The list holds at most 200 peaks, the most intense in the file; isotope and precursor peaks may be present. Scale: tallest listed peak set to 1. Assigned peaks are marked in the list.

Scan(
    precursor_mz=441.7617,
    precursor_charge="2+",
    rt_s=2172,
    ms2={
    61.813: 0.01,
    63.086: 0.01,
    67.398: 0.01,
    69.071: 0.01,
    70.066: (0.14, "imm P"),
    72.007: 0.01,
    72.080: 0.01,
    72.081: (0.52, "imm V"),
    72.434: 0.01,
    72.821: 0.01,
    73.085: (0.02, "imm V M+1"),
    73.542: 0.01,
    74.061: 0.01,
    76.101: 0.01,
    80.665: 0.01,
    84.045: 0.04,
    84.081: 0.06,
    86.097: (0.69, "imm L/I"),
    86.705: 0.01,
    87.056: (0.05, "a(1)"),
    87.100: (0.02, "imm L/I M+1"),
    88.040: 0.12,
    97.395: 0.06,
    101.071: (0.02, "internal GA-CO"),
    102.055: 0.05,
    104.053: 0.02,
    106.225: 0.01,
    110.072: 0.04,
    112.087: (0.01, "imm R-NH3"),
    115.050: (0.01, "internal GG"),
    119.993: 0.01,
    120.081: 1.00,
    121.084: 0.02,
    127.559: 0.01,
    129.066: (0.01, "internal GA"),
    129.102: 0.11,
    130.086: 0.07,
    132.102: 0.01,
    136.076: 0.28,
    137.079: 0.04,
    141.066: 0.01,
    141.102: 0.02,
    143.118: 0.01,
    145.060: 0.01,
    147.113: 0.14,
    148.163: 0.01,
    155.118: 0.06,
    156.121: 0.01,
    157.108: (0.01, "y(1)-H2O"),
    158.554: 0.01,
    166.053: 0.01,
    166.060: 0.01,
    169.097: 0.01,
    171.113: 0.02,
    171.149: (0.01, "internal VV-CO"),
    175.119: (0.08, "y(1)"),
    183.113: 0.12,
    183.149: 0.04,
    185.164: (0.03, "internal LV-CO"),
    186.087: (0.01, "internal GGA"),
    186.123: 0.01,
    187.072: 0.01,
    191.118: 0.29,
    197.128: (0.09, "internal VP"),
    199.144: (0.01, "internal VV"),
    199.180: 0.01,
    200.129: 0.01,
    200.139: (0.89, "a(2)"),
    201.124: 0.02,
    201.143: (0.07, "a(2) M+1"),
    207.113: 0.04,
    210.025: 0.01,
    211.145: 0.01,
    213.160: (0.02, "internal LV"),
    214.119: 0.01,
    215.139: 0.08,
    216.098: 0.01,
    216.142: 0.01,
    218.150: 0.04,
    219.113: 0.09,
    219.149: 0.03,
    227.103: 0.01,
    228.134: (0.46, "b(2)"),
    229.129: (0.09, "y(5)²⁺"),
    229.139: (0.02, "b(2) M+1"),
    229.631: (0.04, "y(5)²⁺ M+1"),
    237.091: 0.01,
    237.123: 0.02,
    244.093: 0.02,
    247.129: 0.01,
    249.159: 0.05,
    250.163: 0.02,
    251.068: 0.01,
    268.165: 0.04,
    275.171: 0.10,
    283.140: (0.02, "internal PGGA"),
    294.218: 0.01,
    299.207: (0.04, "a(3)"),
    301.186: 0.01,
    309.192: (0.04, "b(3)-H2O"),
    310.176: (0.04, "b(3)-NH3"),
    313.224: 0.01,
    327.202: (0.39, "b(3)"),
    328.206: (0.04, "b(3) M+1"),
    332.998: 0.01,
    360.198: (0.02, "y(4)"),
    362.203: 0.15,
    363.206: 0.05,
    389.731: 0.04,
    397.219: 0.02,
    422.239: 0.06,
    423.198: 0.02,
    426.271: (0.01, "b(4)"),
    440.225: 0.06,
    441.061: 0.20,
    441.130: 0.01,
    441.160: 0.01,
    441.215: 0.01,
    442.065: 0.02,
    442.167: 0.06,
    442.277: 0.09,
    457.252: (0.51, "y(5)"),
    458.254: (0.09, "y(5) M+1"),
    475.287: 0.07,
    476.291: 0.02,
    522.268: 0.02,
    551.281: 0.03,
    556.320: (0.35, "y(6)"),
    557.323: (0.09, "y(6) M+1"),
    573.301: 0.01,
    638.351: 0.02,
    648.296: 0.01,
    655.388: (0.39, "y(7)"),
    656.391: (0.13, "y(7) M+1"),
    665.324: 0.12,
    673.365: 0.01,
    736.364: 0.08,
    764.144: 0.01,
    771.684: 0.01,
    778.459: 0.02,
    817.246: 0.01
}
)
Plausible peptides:
1) NLVVPGGAR	confident
PTMs: none | Chemical formula: C38H67N13O11 | Error: +0.6 ppm | Intensity explained: 53% | Protein: dihydropyrimidinase (PLOB_00011755, A0ABN8QWR3) | Residues: 19-27 | Taxon: Porites lobata | Order not fixed by the main ion series: N1-L2, G6-A8

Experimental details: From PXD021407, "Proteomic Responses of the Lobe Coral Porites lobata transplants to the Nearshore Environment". Taxon: Porites lobata. The sample: material: coral fragment; extract: host S9 post-mitochondrial protein fraction, tryptic digest. Digestion enzyme: trypsin. The mass spectrometer used was Q Exactive, with HCD as the fragmentation method.